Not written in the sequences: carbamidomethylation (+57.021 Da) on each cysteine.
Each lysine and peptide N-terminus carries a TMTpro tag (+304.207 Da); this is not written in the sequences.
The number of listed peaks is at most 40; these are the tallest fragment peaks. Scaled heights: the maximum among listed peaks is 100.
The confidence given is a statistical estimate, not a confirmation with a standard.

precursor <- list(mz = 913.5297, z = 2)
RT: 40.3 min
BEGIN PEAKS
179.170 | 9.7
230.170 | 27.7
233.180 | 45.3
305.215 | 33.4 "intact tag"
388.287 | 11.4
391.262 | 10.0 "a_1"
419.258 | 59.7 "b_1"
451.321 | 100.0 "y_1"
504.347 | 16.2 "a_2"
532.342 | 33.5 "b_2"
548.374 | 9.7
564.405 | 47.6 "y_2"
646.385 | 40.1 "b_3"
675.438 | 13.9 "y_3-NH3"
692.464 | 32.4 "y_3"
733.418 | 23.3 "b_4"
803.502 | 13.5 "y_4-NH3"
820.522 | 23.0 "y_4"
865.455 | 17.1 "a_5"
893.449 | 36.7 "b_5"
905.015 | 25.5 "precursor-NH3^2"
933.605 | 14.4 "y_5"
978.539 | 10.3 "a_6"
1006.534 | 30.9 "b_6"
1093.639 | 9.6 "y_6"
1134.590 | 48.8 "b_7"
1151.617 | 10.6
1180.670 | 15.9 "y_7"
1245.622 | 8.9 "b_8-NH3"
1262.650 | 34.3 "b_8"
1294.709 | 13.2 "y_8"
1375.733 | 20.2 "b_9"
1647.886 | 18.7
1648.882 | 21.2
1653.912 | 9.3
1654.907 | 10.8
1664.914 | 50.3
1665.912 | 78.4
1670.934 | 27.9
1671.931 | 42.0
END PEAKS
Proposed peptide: NLNSCLQQLK (confidence 99%)
Share of listed intensity explained: 66%
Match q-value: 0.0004
Protein: Golgin subfamily A member 3 (GOLGA3, Q08378)
Protein positions: 1427-1436
Species: Homo sapiens
Observed mass: 1825.045 Da
Order not fixed by the main ion series: none

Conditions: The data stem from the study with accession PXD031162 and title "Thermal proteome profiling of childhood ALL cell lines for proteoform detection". Material from Homo sapiens was analysed. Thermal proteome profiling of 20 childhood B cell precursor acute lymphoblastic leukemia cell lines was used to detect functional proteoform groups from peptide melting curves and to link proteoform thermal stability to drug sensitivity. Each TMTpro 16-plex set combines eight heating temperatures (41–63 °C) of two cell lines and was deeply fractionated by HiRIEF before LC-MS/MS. The sample: material: cells; health: childhood B cell precursor acute lymphoblastic leukemia; extract: soluble protein after heat treatment; fraction: 56. Digestion was done with trypsin. The spectra come from Q Exactive HF, and fragmentation was by HCD.